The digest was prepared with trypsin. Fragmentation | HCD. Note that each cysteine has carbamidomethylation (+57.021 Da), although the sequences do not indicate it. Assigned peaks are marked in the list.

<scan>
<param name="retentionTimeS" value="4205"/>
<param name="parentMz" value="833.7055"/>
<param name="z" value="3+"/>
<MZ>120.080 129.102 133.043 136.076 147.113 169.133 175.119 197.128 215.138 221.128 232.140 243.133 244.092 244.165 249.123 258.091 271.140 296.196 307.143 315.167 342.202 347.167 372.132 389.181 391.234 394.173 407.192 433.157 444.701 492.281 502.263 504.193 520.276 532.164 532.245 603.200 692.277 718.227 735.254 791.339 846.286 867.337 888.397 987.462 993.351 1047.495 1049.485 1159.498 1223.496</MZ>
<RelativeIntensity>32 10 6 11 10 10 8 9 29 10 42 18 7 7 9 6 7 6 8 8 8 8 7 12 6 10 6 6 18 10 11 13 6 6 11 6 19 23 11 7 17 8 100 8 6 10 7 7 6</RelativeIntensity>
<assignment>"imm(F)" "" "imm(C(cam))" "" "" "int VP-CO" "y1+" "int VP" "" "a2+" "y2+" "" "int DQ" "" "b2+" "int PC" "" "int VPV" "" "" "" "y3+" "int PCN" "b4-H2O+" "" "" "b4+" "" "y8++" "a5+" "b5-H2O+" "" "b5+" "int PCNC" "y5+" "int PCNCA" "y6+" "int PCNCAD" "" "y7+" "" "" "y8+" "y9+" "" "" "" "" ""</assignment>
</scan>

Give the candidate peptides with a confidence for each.
#1 TFTGLPCNCADQFVPVCGQN[Deamidated]GR - firm

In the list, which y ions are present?
y1, y2, y3, y5, y6, y7, y8 and y9.

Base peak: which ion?
At m/z 888.397 the ion is y8+, which denotes the last 8 residues (PVCGQNGR), charge 1+.

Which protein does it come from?
Reversion-inducing cysteine-rich protein with Kazal motifs (RECK, O95980), residues 627 to 648.

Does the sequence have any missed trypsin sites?
Zero.